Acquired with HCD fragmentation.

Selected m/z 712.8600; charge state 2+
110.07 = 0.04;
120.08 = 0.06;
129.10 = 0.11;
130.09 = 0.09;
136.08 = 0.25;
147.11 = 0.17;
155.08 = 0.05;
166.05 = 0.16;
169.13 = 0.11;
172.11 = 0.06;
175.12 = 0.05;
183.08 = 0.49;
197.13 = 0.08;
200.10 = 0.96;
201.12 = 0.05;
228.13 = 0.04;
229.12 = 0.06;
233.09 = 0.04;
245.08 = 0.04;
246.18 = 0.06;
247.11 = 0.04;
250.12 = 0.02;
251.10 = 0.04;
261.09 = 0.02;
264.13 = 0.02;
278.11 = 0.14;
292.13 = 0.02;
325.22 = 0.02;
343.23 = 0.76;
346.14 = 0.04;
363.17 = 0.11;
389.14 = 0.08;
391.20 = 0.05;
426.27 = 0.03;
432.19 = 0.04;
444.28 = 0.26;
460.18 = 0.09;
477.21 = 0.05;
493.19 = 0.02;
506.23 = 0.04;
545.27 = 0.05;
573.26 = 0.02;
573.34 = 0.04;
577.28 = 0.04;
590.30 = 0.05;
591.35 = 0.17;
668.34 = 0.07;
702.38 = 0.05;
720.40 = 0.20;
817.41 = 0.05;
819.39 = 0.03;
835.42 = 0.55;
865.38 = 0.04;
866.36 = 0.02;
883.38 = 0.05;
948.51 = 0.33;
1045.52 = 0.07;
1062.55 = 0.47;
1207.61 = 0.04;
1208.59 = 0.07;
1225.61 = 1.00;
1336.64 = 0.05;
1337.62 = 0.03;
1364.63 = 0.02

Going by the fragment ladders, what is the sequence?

Precursor m/z 712.8600 at 2+ works out to 1423.705 Da neutral mass.

For the y series, read from the C-terminus and start from water plus a proton (19.018):
y1 147.11: +128.09 = K
y2 246.18: +99.07 = V
y3 343.23: +97.05 = P
y4 444.28: +101.05 = T
y5 591.35: +147.07 = F
y6 720.40: +129.05 = perhaps E
y7 835.42: +115.02 = D
y8 948.51: +113.09 = L/I
y9 1062.55: +114.04 = N
y10 1225.61: +163.06 = Y
Gap from the last y ion to MH+: 199.10 = a gap (could be A + Q, in either order)

We read the b series from the N-terminus, starting from a proton (1.007):
b2 200.10: +199.09 = a gap (could be A + Q, in either order)
b3 363.17: +163.07 = Y
b4 477.21: +114.04 = N
b5 590.30: +113.09 = L/I

From these steps alone: [199.09 Da]YNLD[129.05 Da]FTPVK. Any L could be I.

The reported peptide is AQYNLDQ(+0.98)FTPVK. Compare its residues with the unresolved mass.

The gap of 199.09 is AQ, calculated 199.096.
The gap of 129.05 is Q(+0.98), calculated 129.043.
Total: 1423.698 Da calculated, 1423.705 Da from the precursor.

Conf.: secure, 99%
Fragment ions: 147.11 [y1 +K]; 246.18 [y2 +V]; 343.23 [y3 +P]; 444.28 [y4 +T]; 591.35 [y5 +F]; 720.40 [y6 +Q(+0.98)]; 835.42 [y7 +D]; 948.51 [y8 +L]; 1062.55 [y9 +N]; 1225.61 [y10 +Y]; 200.10 [b2 +AQ]; 363.17 [b3 +Y]; 477.21 [b4 +N]; 590.30 [b5 +L]; 129.10 [y1-18]; 130.09 [y1-17]; 325.22 [y3-18]; 426.27 [y4-18]; 573.34 [y5-18]; 702.38 [y6-18]; 817.41 [y7-18]; 1045.52 [y9-17]; 1207.61 [y10-18]; 1208.59 [y10-17]; 1336.64 [y11-17]; 183.08 [b2-17]; 346.14 [b3-17]; 460.18 [b4-17]; 172.11 [a2]; 169.13 [internal-PV-28]; 197.13 [internal-PV]; 201.12 [internal-LD-28]; 228.13 [internal-NL]; 229.12 [internal-LD]; 245.08 [internal-DQ(+0.98)]; 250.12 [internal-YN-28]; 264.13 [internal-QY-28]; 278.11 [internal-YN]; 292.13 [internal-QY]; 391.20 [internal-YNL]; 493.19 [internal-DQ(+0.98)FT]; 506.23 [internal-YNLD]; 120.08 [immonium F]; 136.08 [immonium Y]